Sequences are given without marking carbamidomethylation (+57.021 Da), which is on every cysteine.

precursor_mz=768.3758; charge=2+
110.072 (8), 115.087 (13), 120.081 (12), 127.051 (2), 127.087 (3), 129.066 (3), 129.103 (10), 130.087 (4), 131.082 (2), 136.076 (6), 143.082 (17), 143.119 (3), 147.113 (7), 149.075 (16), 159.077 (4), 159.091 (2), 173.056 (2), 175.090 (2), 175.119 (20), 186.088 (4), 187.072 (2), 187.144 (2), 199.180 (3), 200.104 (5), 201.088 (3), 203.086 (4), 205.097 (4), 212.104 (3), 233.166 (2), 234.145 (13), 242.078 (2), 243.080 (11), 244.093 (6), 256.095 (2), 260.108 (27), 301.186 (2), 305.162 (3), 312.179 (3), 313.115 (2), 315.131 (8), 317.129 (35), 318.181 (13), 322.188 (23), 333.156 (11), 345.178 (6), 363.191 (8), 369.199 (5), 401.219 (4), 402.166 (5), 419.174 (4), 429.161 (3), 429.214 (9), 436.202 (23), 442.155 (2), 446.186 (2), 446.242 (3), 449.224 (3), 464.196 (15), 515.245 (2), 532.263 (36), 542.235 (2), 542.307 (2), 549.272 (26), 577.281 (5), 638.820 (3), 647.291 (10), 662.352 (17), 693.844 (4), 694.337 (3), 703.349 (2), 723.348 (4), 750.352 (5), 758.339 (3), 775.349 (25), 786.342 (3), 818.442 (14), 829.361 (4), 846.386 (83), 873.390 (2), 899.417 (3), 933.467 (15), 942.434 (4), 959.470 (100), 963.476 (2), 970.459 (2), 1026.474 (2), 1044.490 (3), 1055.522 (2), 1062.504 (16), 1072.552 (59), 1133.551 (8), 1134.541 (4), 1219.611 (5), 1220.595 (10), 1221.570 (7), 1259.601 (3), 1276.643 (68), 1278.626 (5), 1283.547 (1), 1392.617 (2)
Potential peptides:
#1 MQGFIIAQDYGHR | 0.99
Modifications: none
Formula: C68H102N20O19S
Explained intensity: 63%
Cleavages seen: 11 of 12
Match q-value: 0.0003
Order not fixed by the main ion series: M1-Q2
Ion assignments: {"y1 +R": 175.119, "y2 +H": 312.179, "y3 +G": 369.199, "y4 +Y": 532.263, "y5 +D": 647.291, "y6 +Q": 775.349, "y7 +A": 846.386, "y8 +I": 959.470, "y9 +I": 1072.552, "y11 +GF": 1276.643, "y11^2": 638.820, "b2 +MQ": 260.108, "b3 +G": 317.129, "b4 +F": 464.196, "b5 +I": 577.281, "y7-NH3": 829.361, "y9-NH3": 1055.522, "y12-H2O^2": 693.844, "y12-NH3^2": 694.337, "b2-NH3": 243.080, "b4-H2O": 446.186, "a4": 436.202, "int. QG": 186.088, "int. AQ": 200.104, "int. GF": 205.097, "int. QD": 244.093, "int. AQD": 315.131, "int. GFI": 318.181, "int. QGF": 333.156, "int. QGFI": 446.242, "imm. H": 110.072, "imm. F": 120.081, "imm. Y": 136.076}

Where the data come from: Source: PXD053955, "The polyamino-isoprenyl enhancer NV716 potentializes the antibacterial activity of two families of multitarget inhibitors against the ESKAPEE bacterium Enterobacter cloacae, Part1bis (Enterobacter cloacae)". Origin (species): Enterobacter cloacae. Cells treated overnight with probe plus NV716 were bead-lysed, clicked to desthiobiotin-PEG3-azide and enriched on streptavidin. Proteins ran briefly into a NuPAGE gel and were trypsin digested. LC-MS/MS ran on a Q Exactive Plus with HCD, label-free quantification. Experimental condition: strain: ATCC 23355; material: cell lysate; extract: streptavidin enrichment of click-labelled proteins. The proteins had been digested by trypsin. Data were collected on Q Exactive Plus. Charge deconvolution was applied to those fragments whose charge was readable.